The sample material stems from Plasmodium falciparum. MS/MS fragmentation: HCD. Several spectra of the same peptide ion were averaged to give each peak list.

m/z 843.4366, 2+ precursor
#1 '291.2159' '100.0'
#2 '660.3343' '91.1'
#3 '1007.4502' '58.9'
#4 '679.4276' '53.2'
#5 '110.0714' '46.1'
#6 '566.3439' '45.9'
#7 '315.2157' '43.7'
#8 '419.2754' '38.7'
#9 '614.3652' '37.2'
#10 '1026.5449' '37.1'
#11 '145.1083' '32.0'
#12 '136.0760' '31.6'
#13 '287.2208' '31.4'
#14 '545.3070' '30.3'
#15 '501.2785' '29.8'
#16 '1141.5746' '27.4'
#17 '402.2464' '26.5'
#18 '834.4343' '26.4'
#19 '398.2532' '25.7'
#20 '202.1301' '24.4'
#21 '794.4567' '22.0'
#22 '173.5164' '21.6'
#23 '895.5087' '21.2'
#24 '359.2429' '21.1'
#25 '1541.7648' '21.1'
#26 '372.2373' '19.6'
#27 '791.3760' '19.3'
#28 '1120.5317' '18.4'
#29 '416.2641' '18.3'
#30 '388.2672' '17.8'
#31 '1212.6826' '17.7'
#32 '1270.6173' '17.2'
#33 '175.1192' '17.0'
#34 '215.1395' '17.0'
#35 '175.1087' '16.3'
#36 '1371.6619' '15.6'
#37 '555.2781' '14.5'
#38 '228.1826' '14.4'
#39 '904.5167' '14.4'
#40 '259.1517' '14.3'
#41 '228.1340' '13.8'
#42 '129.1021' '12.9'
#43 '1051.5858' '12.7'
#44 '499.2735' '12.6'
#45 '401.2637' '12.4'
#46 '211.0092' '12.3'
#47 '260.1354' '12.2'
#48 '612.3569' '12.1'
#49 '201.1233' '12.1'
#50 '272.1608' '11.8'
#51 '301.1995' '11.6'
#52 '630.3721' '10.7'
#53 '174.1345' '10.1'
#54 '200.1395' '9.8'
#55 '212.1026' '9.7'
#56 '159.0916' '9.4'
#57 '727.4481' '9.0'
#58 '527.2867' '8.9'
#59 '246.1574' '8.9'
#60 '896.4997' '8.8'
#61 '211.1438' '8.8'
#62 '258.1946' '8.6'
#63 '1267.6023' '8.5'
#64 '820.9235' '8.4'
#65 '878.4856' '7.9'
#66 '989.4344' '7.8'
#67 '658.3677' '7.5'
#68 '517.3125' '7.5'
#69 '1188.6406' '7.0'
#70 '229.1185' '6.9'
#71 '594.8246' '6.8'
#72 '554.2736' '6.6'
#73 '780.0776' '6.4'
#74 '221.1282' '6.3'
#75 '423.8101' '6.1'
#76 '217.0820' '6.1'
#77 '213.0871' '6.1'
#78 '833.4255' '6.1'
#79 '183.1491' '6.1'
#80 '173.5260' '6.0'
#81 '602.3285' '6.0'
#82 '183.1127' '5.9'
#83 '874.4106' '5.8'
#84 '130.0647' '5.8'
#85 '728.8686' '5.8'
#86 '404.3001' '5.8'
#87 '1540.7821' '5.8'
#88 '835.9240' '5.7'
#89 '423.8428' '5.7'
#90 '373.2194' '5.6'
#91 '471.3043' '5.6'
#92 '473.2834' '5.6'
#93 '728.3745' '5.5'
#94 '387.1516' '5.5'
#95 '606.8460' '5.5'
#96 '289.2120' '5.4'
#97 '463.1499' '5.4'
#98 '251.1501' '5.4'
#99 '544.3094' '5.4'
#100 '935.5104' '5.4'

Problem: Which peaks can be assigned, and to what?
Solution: 291.2159 = y1 | 419.2754 = y2 | 566.3439 = y3 | 679.4276 = y4 | 794.4567 = y5 | 895.5087 = y6 | 1026.5449 = y7 | 1141.5746 = y8 | 1270.6173 = y9 | 1371.6619 = y10 | 202.1301 = b1 | 315.2157 = b2 | 416.2641 = b3 | 545.3070 = b4 | 660.3343 = b5 | 791.3760 = b6 | 1007.4502 = b8 | 1120.5317 = b9 | 1267.6023 = b10 | 401.2637 = y2-H2O | 402.2464 = y2-NH3 | 878.4856 = y6-NH3 | 398.2532 = b3-H2O | 874.4106 = b7-H2O | 989.4344 = b8-H2O | 174.1345 = a1 | 287.2208 = a2 | 388.2672 = a3 | 517.3125 = a4 | 834.4343 = precursor-H2O^2 | 201.1233 = int(DL-CO) | 215.1395 = int(LT) | 217.0820 = int(TD) | 229.1185 = int(DL) | 463.1499 = int(DMTD) | 145.1083 = whole tag | 896.4997 = y6 iso1

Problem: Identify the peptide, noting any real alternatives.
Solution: [+144.1021]-GLTEDMTDLFQK[+144.1021]
Match confidence: confident
Not ruled out: n/a

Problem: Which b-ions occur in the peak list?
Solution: b1, b2, b3, b4, b5, b6, b8, b9 and b10.

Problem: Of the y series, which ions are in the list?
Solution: y1, y2, y3, y4, y5, y6, y7, y8, y9 and y10.

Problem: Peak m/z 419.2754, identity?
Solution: The ion y2 accounts for m/z 419.2754: the last 2 residues (QK), charge 1+.